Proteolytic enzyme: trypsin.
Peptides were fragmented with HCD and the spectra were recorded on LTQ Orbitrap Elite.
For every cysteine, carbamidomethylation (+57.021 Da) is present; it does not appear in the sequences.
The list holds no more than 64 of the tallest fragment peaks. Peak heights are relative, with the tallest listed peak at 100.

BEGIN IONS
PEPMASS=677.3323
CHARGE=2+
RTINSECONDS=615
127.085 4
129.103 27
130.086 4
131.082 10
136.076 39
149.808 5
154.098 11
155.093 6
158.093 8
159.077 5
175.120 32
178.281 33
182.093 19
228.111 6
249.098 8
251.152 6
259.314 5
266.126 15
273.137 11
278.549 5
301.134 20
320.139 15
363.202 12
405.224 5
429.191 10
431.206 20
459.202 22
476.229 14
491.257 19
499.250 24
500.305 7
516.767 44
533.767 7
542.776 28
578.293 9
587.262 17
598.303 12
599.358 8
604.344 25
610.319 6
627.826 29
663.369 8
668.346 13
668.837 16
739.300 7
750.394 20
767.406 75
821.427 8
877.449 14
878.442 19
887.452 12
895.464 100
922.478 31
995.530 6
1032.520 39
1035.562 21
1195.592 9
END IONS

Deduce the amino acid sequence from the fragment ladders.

Precursor m/z 677.3323 at 2+ works out to 1352.650 Da neutral mass.

We read the y series from the C-terminus, starting from water plus a proton (19.018):
y1 175.120: +156.102 = R
y3 363.202: +188.082 = maybe S + T; order not shown
y4 491.257: +128.055 = Q
y5 604.344: +113.087 = L/I
y6 767.406: +163.062 = Y
y7 895.464: +128.058 = Q
y8 1032.520: +137.056 = H
y9 1195.592: +163.072 = Y
Intact peptide (MH+) less the final y ion: 158.07 = maybe A + S, or G + T; order not shown

From a start of one proton (1.007), the b ions read from the N-terminal end:
b2 159.077: +158.070 = maybe A + S, or G + T; order not shown
b4 459.202: +300.125 = maybe H + Y, or N + W; order not shown
b5 587.262: +128.060 = Q

That gives [158.070 Da]YHQYLQ[188.082 Da]R; these steps do not settle the rest. Any L could be I.

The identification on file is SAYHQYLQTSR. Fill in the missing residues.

158.070 = SA (calculated 158.069)
188.082 = TS (calculated 188.080)
The whole peptide comes to 1352.647 Da, against 1352.650 measured.

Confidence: 99%
Annotation: 131.082 is a2+, 136.076 is imm(Y), 158.093 is y1-NH3+, 159.077 is b2+, 175.120 is y1+, 266.126 is internal-HQ, 273.137 is internal-YH-CO, 301.134 is internal-YH, 363.202 is y3+, 429.191 is internal-YHQ, 431.206 is a4+, 459.202 is b4+, 491.257 is y4+, 516.767 is y8++, 587.262 is b5+, 598.303 is y9++, 604.344 is y5+, 750.394 is y6-NH3+, 767.406 is y6+, 877.449 is y7-H2O+, 878.442 is y7-NH3+, 895.464 is y7+, 1032.520 is y8+, 1195.592 is y9+